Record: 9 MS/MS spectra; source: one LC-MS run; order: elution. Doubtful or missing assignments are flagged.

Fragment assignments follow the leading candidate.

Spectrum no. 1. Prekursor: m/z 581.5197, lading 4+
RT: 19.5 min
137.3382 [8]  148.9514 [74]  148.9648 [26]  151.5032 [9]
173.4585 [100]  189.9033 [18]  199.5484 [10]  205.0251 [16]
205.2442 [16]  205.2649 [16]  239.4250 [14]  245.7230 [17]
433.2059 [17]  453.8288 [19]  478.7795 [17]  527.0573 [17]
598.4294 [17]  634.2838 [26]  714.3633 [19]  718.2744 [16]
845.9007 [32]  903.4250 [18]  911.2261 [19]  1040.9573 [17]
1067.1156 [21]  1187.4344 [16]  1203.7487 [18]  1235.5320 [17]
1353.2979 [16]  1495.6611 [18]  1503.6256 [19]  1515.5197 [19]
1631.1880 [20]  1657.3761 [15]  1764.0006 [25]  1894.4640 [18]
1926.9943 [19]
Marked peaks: [(433.2059, "c(4)"), (634.2838, "c(6) +SN"), (845.9007, "c(15)++")]
Peptide candidates:
1) QTDASNRQTDASNRQTEASSR | toss-up, 60%

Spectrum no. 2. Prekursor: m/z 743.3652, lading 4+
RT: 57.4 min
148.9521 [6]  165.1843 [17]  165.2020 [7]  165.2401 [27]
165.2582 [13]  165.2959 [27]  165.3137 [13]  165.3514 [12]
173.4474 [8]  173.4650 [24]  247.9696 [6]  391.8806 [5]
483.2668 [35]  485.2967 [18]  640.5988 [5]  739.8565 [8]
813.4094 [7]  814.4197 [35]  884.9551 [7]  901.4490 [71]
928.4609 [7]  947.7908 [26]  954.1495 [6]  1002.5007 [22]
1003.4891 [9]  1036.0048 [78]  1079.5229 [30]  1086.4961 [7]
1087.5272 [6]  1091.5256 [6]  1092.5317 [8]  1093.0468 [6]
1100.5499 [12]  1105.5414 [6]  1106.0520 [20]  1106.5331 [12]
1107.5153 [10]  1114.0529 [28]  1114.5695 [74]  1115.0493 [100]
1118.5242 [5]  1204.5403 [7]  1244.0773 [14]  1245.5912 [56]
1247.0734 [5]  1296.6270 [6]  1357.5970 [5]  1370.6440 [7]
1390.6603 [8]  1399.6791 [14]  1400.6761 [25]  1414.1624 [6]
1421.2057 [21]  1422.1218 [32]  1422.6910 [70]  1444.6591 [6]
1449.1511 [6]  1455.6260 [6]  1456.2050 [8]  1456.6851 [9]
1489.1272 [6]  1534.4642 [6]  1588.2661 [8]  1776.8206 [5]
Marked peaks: [(485.2967, "z(4)"), (1036.0048, "z(19)++"), (1079.5229, "z(20)++ +S"), (483.2668, "c(4)"), (814.4197, "c(7) +SPF"), (901.4490, "c(8) +S"), (1002.5007, "c(9) +T"), (1204.5403, "c(11) +DS"), (1776.8206, "c(17)"), (1244.0773, "c(23)++"), (1370.6440, "c(25)++ +RP"), (1421.2057, "c(26)++ +T"), (947.7908, "c(26)+++"), (813.4094, "c(7)-H")]
Peptide candidates:
1) (pyro)-QRPTSPFSTDSNTSAAQNQSQRPRPTK | very likely, 90%

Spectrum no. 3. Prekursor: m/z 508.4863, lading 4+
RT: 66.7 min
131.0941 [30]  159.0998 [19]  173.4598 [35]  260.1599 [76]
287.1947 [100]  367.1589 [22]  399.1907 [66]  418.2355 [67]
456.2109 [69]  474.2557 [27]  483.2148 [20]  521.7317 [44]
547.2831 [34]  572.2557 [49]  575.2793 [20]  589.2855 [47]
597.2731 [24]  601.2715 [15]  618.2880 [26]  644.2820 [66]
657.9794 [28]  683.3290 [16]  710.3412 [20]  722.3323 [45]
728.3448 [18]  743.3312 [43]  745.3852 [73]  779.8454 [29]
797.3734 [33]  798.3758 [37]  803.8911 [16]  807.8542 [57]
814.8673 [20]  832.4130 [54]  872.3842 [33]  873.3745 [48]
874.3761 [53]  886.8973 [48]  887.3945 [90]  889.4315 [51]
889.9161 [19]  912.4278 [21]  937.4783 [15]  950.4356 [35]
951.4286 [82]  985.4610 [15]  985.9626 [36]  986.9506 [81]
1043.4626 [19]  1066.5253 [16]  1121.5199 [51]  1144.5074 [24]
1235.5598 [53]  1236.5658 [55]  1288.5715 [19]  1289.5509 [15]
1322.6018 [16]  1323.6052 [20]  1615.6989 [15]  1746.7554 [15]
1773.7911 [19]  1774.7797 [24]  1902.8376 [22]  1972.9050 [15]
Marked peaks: [(131.0941, "z(1) +K"), (287.1947, "z(2) +R"), (418.2355, "z(3) +M"), (547.2831, "z(4) +E"), (710.3412, "z(5) +Y"), (797.3734, "z(6) +S"), (399.1907, "z(6)++"), (456.2109, "z(7)++ +N"), (521.7317, "z(8)++ +M"), (572.2557, "z(9)++ +T"), (644.2820, "z(11)++ +SG"), (722.3323, "z(12)++ +R"), (779.8454, "z(13)++ +D"), (886.8973, "z(15)++ +DV"), (260.1599, "c(2) +EI"), (474.2557, "c(4) +DV"), (589.2855, "c(5) +D"), (745.3852, "c(6) +R"), (832.4130, "c(7) +S"), (889.4315, "c(8) +G"), (1121.5199, "c(10) +TM"), (1235.5598, "c(11) +N"), (618.2880, "c(11)++"), (1322.6018, "c(12) +S"), (743.3312, "c(13)++ +Y"), (807.8542, "c(14)++ +E"), (873.3745, "c(15)++ +M"), (951.4286, "c(16)++ +R"), (798.3758, "z(6)+H"), (912.4278, "z(7)+H"), (1043.4626, "z(8)+H"), (1144.5074, "z(9)+H"), (1288.5715, "z(11)+H"), (1773.7911, "z(15)+H"), (887.3945, "z(15)++ isotope"), (1236.5658, "c(11) isotope"), (1323.6052, "c(12) isotope"), (1774.7797, "z(15)+H isotope")]
Peptide candidates:
1) EIDVDRSGTMNSYEMRK | near certain, 99%

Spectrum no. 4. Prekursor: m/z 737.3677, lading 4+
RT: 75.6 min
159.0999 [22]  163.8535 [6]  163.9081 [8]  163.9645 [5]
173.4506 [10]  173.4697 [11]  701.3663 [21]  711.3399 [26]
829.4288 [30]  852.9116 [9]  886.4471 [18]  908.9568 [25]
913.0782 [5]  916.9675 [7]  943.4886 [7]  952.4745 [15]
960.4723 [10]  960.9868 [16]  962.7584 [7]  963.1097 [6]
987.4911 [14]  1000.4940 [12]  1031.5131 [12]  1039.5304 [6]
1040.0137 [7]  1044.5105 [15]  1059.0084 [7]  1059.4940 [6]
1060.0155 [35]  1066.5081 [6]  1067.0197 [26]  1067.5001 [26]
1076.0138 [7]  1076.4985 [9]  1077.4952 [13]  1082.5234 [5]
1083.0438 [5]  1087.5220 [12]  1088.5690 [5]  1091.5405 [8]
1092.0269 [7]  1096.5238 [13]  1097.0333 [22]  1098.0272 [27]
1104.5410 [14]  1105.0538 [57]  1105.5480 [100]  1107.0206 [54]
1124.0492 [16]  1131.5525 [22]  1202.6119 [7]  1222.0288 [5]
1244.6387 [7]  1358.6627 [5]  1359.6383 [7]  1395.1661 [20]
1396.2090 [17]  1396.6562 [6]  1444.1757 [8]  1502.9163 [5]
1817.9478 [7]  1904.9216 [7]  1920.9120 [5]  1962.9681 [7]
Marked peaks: [(159.0999, "z(1) +R"), (908.9568, "z(17)++"), (952.4745, "z(18)++ +S"), (1031.5131, "z(20)++ +TG"), (1060.0155, "z(21)++ +G"), (701.3663, "c(6)"), (829.4288, "c(7) +Q"), (886.4471, "c(8) +G"), (987.4911, "c(9) +T"), (1044.5105, "c(10) +G"), (1131.5525, "c(11) +S"), (1244.6387, "c(12) +L"), (1124.0492, "c(22)++"), (1395.1661, "c(27)++")]
Peptide candidates:
1) SQTPNRQGTGSLSESSIPSISDTSTPRR | very likely, 90%

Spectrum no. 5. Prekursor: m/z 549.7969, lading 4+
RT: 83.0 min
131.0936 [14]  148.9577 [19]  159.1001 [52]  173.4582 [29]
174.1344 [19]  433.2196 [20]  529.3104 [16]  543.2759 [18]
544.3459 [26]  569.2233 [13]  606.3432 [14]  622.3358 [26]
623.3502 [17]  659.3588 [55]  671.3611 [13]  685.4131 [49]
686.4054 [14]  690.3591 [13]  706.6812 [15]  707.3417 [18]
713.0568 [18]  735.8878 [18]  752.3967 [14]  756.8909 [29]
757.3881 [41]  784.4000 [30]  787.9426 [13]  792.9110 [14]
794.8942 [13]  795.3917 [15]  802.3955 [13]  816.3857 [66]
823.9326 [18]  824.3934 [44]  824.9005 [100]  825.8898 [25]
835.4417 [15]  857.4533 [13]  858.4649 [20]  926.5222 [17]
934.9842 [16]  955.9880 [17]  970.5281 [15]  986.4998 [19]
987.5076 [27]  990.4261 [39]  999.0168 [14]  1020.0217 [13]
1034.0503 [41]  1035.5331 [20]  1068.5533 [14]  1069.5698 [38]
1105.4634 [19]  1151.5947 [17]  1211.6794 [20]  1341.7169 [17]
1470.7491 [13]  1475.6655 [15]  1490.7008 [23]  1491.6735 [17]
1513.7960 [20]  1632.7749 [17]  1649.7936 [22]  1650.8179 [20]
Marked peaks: [(131.0936, "z(1) +K"), (857.4533, "z(7)"), (986.4998, "z(8) +E"), (756.8909, "z(13)++"), (529.3104, "c(6)"), (685.4131, "c(7) +R"), (970.5281, "c(10) +DLG"), (1211.6794, "c(12) +QI"), (606.3432, "c(12)++"), (955.9880, "c(18)++"), (1034.0503, "c(19)++ +R"), (858.4649, "z(7)+H"), (987.5076, "z(8)+H"), (757.3881, "z(13)++ isotope")]
Peptide candidates:
1) IAQAAGRDLGQIEENDLVRK | very likely, 90%

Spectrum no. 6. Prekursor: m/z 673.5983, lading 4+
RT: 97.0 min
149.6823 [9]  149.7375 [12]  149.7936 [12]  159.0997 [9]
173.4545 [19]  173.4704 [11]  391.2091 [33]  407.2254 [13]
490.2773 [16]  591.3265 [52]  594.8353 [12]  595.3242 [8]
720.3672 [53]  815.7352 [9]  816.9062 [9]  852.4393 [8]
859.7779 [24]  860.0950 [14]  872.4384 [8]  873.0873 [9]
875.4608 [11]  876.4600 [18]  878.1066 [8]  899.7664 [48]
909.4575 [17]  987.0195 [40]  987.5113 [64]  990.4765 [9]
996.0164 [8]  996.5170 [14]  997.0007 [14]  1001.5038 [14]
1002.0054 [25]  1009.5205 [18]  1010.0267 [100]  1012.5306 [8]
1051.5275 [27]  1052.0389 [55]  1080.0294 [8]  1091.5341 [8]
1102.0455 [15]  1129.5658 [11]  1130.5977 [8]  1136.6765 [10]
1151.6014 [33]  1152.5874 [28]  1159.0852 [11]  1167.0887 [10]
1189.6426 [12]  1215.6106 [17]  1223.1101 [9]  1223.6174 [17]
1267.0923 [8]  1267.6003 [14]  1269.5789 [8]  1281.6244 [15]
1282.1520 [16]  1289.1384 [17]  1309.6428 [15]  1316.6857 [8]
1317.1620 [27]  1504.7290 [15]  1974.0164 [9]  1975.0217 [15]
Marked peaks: [(407.2254, "y(3) +YPK"), (391.2091, "z(3) +YPK"), (490.2773, "z(4) +V"), (591.3265, "z(5) +T"), (720.3672, "z(6) +E"), (876.4600, "z(7) +R"), (594.8353, "z(10)++ +QAL"), (909.4575, "z(16)++"), (875.4608, "c(8)"), (990.4765, "c(9) +D"), (1091.5341, "c(10) +T"), (1504.7290, "c(14)"), (816.9062, "c(15)++ +Q"), (987.0195, "c(18)++ +ALR"), (1051.5275, "c(19)++ +E"), (1102.0455, "c(20)++ +T"), (1151.6014, "c(21)++ +V")]
Peptide candidates:
1) VFISANPEDTGAERQALRETVYPK | very likely, 90%

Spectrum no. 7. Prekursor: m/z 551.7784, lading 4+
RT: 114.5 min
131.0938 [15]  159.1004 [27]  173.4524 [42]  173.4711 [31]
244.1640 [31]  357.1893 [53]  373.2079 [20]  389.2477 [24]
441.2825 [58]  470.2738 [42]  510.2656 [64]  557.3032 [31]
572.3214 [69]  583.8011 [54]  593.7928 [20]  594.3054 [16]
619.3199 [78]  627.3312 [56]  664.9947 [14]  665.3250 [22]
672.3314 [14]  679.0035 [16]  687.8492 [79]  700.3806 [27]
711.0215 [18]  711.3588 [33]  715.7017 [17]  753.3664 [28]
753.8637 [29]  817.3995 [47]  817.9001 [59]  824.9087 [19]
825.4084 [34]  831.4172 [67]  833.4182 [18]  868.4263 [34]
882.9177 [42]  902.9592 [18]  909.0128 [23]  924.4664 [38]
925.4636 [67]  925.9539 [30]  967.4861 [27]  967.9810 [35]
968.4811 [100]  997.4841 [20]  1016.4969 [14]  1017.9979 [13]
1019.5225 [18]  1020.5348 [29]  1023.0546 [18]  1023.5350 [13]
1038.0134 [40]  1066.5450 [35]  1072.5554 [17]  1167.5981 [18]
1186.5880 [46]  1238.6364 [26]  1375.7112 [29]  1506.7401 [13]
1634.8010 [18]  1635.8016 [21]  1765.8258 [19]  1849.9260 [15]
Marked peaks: [(244.1640, "y(2) +PK"), (373.2079, "y(3) +E"), (131.0938, "z(1) +K"), (357.1893, "z(3) +EP"), (470.2738, "z(4) +L"), (557.3032, "z(5) +S"), (672.3314, "z(6) +D"), (1019.5225, "z(9) +HPI"), (510.2656, "z(9)++"), (583.8011, "z(10)++ +F"), (619.3199, "z(11)++ +A"), (687.8492, "z(12)++ +H"), (753.3664, "z(13)++ +M"), (817.3995, "z(14)++ +Q"), (882.9177, "z(15)++ +M"), (711.0215, "z(19)+++"), (441.2825, "c(5)"), (572.3214, "c(6) +M"), (700.3806, "c(7) +Q"), (831.4172, "c(8) +M"), (968.4811, "c(9) +H"), (1186.5880, "c(11) +AF"), (593.7928, "c(11)++"), (824.9087, "c(15)++"), (868.4263, "c(16)++ +S"), (1038.0134, "c(19)++ +LEP"), (1020.5348, "z(9)+H"), (1167.5981, "z(10)+H"), (1238.6364, "z(11)+H"), (1506.7401, "z(13)+H"), (1634.8010, "z(14)+H"), (711.3588, "z(19)+++ isotope"), (753.8637, "z(13)++ isotope"), (817.9001, "z(14)++ isotope"), (825.4084, "c(15)++ isotope"), (1635.8016, "z(14)+H isotope")]
Peptide candidates:
1) GLPVGMQMHAFHPIDSLEPK | near certain, 99%

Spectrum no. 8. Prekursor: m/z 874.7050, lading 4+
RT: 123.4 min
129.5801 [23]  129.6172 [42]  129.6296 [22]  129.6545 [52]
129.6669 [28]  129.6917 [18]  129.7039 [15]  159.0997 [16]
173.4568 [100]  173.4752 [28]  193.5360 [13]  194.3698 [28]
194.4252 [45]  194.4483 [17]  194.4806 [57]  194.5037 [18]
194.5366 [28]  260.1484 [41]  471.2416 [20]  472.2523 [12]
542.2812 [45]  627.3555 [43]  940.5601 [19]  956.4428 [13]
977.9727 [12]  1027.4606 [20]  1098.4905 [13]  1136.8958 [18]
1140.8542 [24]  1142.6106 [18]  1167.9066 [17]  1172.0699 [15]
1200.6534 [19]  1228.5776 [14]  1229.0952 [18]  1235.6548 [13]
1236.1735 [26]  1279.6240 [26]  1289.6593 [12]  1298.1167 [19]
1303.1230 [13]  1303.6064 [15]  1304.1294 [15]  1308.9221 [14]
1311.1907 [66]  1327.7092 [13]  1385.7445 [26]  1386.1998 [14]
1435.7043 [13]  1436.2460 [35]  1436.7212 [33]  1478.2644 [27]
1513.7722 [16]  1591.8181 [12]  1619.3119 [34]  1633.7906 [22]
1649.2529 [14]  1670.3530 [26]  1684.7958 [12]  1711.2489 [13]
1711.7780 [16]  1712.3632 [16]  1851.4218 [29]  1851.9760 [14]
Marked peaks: [(159.0997, "z(1) +R"), (260.1484, "z(2) +T"), (471.2416, "z(5) +GPG"), (542.2812, "z(6) +A"), (1027.4606, "z(10)"), (1098.4905, "z(11) +A"), (977.9727, "z(20)++"), (1172.0699, "z(23)++ +QYP"), (1435.7043, "z(28)++"), (627.3555, "c(6)"), (940.5601, "c(9) +LLS"), (1235.6548, "c(24)++"), (1327.7092, "c(26)++ +SP"), (1478.2644, "c(28)++ +DW"), (1513.7722, "c(29)++ +A"), (1619.3119, "c(32)++ +GPG"), (472.2523, "z(5)+H")]
Peptide candidates:
1) GRTPPTLLSTLQYPRPSSGTLASASPDWAGPGTR | very likely, 90%

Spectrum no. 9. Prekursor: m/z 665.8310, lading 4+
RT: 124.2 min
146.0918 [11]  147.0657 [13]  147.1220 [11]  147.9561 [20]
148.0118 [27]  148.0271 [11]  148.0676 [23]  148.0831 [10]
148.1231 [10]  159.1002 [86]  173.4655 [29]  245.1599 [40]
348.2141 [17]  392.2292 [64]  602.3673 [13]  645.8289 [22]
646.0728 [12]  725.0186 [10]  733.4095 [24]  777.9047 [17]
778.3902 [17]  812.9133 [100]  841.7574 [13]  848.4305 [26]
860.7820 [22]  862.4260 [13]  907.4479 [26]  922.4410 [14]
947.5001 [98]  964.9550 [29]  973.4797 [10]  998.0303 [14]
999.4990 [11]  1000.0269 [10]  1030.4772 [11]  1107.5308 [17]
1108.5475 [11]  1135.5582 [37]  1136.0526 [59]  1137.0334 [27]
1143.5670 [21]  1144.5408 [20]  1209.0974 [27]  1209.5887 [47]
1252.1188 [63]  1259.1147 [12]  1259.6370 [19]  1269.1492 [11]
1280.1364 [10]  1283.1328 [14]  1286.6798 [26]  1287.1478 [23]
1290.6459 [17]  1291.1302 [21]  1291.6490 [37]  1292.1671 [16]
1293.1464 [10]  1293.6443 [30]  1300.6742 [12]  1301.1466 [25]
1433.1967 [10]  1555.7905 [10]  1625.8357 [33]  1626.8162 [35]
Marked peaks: [(159.1002, "z(1) +R"), (777.9047, "z(13)++"), (907.4479, "z(15)++ +VC(cam)"), (964.9550, "z(16)++ +D"), (1030.4772, "z(17)++ +M"), (1135.5582, "z(19)++ +LP"), (1209.0974, "z(20)++ +F"), (146.0918, "c(1) +Q"), (245.1599, "c(2) +V"), (392.2292, "c(3) +F"), (602.3673, "c(5) +LP"), (733.4095, "c(6) +M"), (848.4305, "c(7) +D"), (947.5001, "c(8) +V"), (1107.5308, "c(9) +C(cam)"), (1252.1188, "c(21)++"), (1555.7905, "z(13)+H"), (1136.0526, "z(19)++ isotope"), (1209.5887, "z(20)++ isotope")]
Peptide candidates:
1) QVFLPMDVC(cam)VQHGVSQEDFLRR | very likely, 90%

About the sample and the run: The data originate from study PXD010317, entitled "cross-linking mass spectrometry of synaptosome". The analysed material came from Mus musculus. Experimental condition: run type: fraction series; strain: C57BL/6; material: hippocampus; extract: synaptosome fraction; treatment: DSSO cross-linking; fraction: SCX fraction 17. Proteins were proteolysed with trypsin. Spectra were recorded on LTQ Orbitrap Elite using ETD fragmentation.